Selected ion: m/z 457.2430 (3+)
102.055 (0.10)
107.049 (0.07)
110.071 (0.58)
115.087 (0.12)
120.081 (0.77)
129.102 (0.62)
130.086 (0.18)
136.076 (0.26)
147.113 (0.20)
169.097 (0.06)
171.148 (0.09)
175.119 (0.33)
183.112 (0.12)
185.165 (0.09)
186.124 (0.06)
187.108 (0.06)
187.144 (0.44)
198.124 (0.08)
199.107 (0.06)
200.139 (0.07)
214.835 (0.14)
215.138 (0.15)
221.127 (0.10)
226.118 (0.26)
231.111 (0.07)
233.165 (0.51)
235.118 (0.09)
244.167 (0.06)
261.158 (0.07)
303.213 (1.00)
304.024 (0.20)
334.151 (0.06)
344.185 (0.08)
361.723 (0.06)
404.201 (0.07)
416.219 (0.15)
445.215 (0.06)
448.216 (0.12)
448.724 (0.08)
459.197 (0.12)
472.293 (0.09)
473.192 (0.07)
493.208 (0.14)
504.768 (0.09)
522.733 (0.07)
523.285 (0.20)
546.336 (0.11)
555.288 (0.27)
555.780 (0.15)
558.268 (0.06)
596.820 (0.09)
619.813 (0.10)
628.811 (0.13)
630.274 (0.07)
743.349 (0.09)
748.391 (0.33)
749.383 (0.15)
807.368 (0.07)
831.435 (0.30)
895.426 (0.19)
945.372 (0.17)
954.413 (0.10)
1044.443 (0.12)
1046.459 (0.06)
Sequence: LFTLM[+15.9949]SDKDKR [0.99]
Modifications: oxidation on M5
Chemical formula: C59H100N16O19S
Explained intensity: 43%
Bond coverage: 8 of 10
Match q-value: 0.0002
Precursor neutral mass: 1368.707 Da
Peak assignments: 120.081 [imm F], 175.119 [y1], 233.165 [a2], 261.158 [b2], 303.213 [y2], 416.219 [y7-CH4SO++], 448.216 [y7++], 504.768 [y8++], 523.285 [y9-CH4SO++], 546.336 [y4], 555.288 [y9++], 596.820 [y10-CH4SO++], 619.813 [y10-H2O++], 628.811 [y10++], 748.391 [y6], 831.435 [y7-CH4SO], 895.426 [y7]

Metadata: The origin of the sample is Helicobacter cinaedi CCUG 18818 = ATCC BAA-847. Digestion: trypsin. Spectrometer: Q Exactive HF.